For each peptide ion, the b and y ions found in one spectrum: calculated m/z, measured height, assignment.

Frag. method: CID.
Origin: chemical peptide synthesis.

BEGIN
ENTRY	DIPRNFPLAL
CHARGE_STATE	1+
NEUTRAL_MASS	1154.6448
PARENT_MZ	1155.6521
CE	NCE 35
m/z|Height|Ion
326.171|1|b3
413.276|1|y4
482.272|1|b4
560.344|1|y5
596.315|1|b5
674.387|1|y6
743.383|1|b6
830.488|2|y7
840.436|1|b7
927.541|21|y8
953.520|1|b8
1024.557|5|b9
1040.625|100|y9
END

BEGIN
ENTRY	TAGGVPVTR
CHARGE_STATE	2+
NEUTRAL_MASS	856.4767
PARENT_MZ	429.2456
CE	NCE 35
m/z|Height|Ion
173.092|18|b2
175.119|1|y1
230.114|2|b3
236.648|1|y4++
276.167|1|y2
286.182|1|y5++
287.135|3|b4
343.203|2|y7++
375.235|1|y3
378.722|1|y8++
386.203|56|b5
472.288|100|y4
483.256|1|b6
571.356|4|y5
582.325|1|b7
628.378|3|y6
683.372|1|b8
685.399|57|y7
756.436|1|y8
END

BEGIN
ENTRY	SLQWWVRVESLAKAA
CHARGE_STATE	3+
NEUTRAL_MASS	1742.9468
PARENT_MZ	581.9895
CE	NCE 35
m/z|Height|Ion
201.123|8|b2
237.158|1|y5++
280.674|1|y6++
289.187|2|y3
329.182|7|b3
345.195|1|y7++
360.224|6|y4
394.729|1|y8++
472.780|54|y9++
473.308|54|y5
478.759|17|b7++
522.314|27|y10++
528.293|21|b8++
560.340|100|y6
592.814|8|b9++
615.354|32|y11++
636.330|9|b10++
689.383|10|y7
692.872|8|b11++
701.341|6|b5
708.393|88|y12++
728.391|15|b12++
772.423|39|y13++
788.451|8|y8
792.438|31|b13++
800.409|9|b6
827.957|25|b14++
944.552|2|y9
956.510|2|b7
1043.621|1|y10
1055.578|1|b8
1184.621|1|b9
1271.653|1|b10
1384.737|1|b11
1455.774|1|b12
END

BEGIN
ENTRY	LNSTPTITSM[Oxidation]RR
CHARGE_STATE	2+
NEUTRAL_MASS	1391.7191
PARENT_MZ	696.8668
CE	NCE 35
m/z|Height|Ion
228.134|13|b2
315.166|9|b3
331.220|6|y2
390.213|2|y6++
416.214|8|b4
440.737|3|y7++
478.255|3|y3
489.263|27|y8++
513.267|3|b5
539.787|17|y9++
565.287|11|y4
583.303|33|y10++
614.314|10|b6
640.325|11|y11++
666.335|100|y5
727.398|3|b7
779.419|2|y6
880.467|3|y7
915.478|2|b9
977.520|13|y8
1062.514|4|b10
1078.567|1|y9
1165.599|2|y10
1218.615|16|b11
END

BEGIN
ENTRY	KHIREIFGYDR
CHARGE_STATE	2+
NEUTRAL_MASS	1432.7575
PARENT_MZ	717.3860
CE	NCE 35
m/z|Height|Ion
266.161|2|b2
290.146|3|y2
329.153|1|y5++
379.245|3|b3
389.240|1|b6++
450.217|4|y7++
453.209|2|y3
462.774|2|b7++
491.285|1|b8++
510.231|7|y4
528.267|5|y8++
535.346|7|b4
572.817|4|b9++
584.809|12|y9++
630.330|11|b10++
653.339|43|y10++
657.299|12|y5
664.389|15|b5
770.383|15|y6
777.473|7|b6
899.426|17|y7
924.541|8|b7
981.563|4|b8
1055.527|1|y8
1144.626|5|b9
1168.611|1|y9
1259.653|100|b10
1305.670|1|y10
END

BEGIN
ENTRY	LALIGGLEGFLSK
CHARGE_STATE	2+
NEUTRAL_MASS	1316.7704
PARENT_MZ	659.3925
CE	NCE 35
m/z|Height|Ion
185.128|1|b2
234.145|4|y2
298.213|24|b3
340.684|1|y6++
347.229|5|y3
397.226|1|y7++
411.297|13|b4
425.737|1|y8++
454.248|1|y9++
468.318|9|b5
494.297|6|y4
525.340|5|b6
551.319|19|y5
567.332|32|y11++
602.850|2|y12++
638.424|8|b7
680.361|14|y6
767.466|12|b8
793.445|6|y7
824.488|3|b9
850.467|30|y8
907.488|100|y9
971.556|6|b10
1020.572|27|y10
1084.640|9|b11
1133.656|8|y11
1171.672|3|b12
1204.694|1|y12
END

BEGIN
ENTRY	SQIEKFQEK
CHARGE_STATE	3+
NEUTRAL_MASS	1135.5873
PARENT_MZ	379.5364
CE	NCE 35
m/z|Height|Ion
147.113|2|y1
202.611|1|y3++
216.098|22|b2
276.145|1|y4++
276.155|1|y2
293.663|1|b5++
329.182|2|b3
340.192|3|y5++
404.714|10|y6++
431.227|1|b7++
458.225|1|b4
461.256|100|y7++
495.748|3|b8++
525.285|4|y8++
551.282|2|y4
586.320|1|b5
679.377|2|y5
733.388|1|b6
808.420|1|y6
861.446|1|b7
END

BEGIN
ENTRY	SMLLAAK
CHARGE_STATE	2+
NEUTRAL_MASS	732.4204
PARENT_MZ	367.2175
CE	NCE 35
m/z|Height|Ion
147.113|1|y1
218.150|2|y2
219.080|31|b2
258.181|1|y5++
289.187|5|y3
323.701|1|y6++
332.164|8|b3
402.271|12|y4
445.248|2|b4
515.355|100|y5
516.285|17|b5
587.322|1|b6
646.396|2|y6
END

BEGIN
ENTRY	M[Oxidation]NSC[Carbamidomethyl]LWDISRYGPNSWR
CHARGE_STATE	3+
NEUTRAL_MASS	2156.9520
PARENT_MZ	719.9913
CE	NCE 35
m/z|Height|Ion
262.086|9|b2
281.640|1|y4++
330.167|2|y5++
349.118|5|b3
358.677|2|y6++
361.198|2|y2
440.209|2|y7++
448.230|1|y3
509.148|4|b4
518.260|9|y8++
561.776|25|y9++
562.273|25|y4
618.318|36|y10++
622.232|6|b5
640.282|8|b10++
659.326|17|y5
675.831|32|y11++
716.347|1|y6
750.324|7|b12++
768.871|73|y12++
798.850|7|b13++
808.312|5|b6
825.413|34|y13++
855.872|2|b14++
879.411|10|y7
899.388|4|b15++
905.428|51|y14++
923.339|10|b7
948.944|100|y15++
992.427|6|b16++
1005.966|16|y16++
1036.423|3|b8
1122.544|1|y9
1123.455|1|b9
1235.628|1|y10
1279.556|1|b10
END